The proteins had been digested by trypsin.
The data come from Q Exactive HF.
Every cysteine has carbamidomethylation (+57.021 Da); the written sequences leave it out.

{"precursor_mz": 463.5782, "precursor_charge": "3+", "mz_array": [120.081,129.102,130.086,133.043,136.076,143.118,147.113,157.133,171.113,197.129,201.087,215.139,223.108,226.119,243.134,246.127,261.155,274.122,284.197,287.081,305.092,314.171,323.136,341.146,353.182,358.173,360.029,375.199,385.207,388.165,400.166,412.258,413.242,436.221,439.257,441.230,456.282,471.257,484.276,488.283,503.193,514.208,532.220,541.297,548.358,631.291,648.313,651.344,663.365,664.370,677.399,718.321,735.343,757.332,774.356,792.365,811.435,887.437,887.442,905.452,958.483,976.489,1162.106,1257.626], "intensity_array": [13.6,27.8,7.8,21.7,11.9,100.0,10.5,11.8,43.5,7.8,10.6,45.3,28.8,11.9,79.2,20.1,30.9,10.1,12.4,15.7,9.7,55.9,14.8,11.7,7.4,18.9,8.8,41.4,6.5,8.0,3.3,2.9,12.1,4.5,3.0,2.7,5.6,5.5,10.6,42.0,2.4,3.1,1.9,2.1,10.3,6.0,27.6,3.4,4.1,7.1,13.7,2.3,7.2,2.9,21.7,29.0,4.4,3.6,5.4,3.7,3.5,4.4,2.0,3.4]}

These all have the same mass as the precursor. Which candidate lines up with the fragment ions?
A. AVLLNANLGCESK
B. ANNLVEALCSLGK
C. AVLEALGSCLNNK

C
Matching the b and y ions to the spectrum gives 3 for A, 1 for B and 13 for C.

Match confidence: firm, 99%
Peak assignments: 143.118 is a2, 243.134 is internal LE, 314.171 is internal LEA, 215.139 is internal LE-CO, 171.113 is b2, 488.283 is y4, 375.199 is y3, 261.155 is y2, 792.365 is y7, 129.102 is y1-H2O, 648.313 is y5, 133.043 is imm. C(cam), 774.356 is y7-H2O, 246.127 is internal CL-CO, 358.173 is y3-NH3, 287.081 is internal GSC-H2O, 284.197 is b3, 413.242 is b4, 201.087 is internal EA, 484.276 is b5, 147.113 is y1, 274.122 is internal CL, 305.092 is internal GSC, 388.165 is internal CLN, 130.086 is y1-NH3, 735.343 is y6, 631.291 is y5-NH3, 456.282 is a5, 471.257 is y4-NH3, 887.442 is y8-H2O, 976.489 is y9, 905.452 is y8, 958.483 is y9-H2O, 718.321 is y6-NH3